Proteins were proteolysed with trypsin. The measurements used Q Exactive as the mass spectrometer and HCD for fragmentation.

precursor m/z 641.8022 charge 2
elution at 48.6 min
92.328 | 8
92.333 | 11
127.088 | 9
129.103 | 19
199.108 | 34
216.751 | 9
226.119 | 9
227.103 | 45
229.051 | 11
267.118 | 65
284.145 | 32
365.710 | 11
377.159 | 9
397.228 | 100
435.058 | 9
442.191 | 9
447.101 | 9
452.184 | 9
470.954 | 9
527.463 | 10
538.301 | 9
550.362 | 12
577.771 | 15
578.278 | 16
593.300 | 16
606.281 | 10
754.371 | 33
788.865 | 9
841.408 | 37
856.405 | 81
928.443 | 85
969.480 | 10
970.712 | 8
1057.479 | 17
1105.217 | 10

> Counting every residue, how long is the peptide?
Length: 12 residues.

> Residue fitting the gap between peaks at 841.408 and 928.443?
The distance between the peaks is 87.035, which fits the residue mass of serine (S), 87.032.

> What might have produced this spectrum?
AGPESSSEYSIR [0.99]

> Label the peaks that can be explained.
mz,ion
226.12,b3
442.19,b5
538.30,y4
577.77,y10^2+
578.28,y10^2+ 13C
606.28,y11^2+
754.37,y6
841.41,y7
928.44,y8
1057.48,y9

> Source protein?
Transmembrane channel-like protein 8 (Tmc8, Q7TN58), residues 195 to 206; number of other genes with the same peptide: 1.